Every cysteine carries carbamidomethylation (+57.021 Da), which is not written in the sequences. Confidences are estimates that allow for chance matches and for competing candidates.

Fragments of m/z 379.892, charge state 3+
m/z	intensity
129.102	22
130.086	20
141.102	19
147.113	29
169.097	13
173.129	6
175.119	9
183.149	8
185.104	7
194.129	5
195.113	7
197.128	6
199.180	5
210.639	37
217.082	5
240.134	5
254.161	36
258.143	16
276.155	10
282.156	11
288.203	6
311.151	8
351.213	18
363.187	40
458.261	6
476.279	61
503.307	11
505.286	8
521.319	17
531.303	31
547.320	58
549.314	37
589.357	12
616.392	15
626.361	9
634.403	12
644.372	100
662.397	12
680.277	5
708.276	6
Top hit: PRPPTLLSEK
Probability correct: 99%
Other possibilities: none
Mods: none; Chemical formula: C51H88N14O15; Monoisotopic mass: 1136.6554 Da; Bond coverage: 7 of 9; Observed mass: 1136.654 Da
Peak labels:
129.102	22	y_1-H2O
130.086	20	y_1-NH3
141.102	19	?
147.113	29	y_1
169.097	13	?
173.129	6	?
175.119	9	?
183.149	8	?
185.104	7	?
194.129	5	?
195.113	7	int PP
197.128	6	?
199.180	5	?
210.639	37	?
217.082	5	int SE
240.134	5	?
254.161	36	b_2
258.143	16	y_2-H2O
276.155	10	y_2
282.156	11	?
288.203	6	?
311.151	8	?
351.213	18	b_3
363.187	40	y_3
458.261	6	y_4-H2O
476.279	61	?
503.307	11	?
505.286	8	?
521.319	17	a_5
531.303	31	b_5-H2O
547.320	58	?
549.314	37	b_5
589.357	12	y_5
616.392	15	?
626.361	9	?
634.403	12	a_6
644.372	100	?
662.397	12	b_6
680.277	5	?
708.276	6	?

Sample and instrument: Organisms in this study: Spodoptera frugiperda and Trichoplusia ni. Sample details: strain: Sf21; material: cells; extract: tryptic peptides, high pH reversed-phase prefractionated; method: MaxQuant Andromeda peak list, HCD FTMS. enzyme=trypsin. Multiply charged fragments may be listed at their singly charged m/z, since the data were charge-deconvoluted.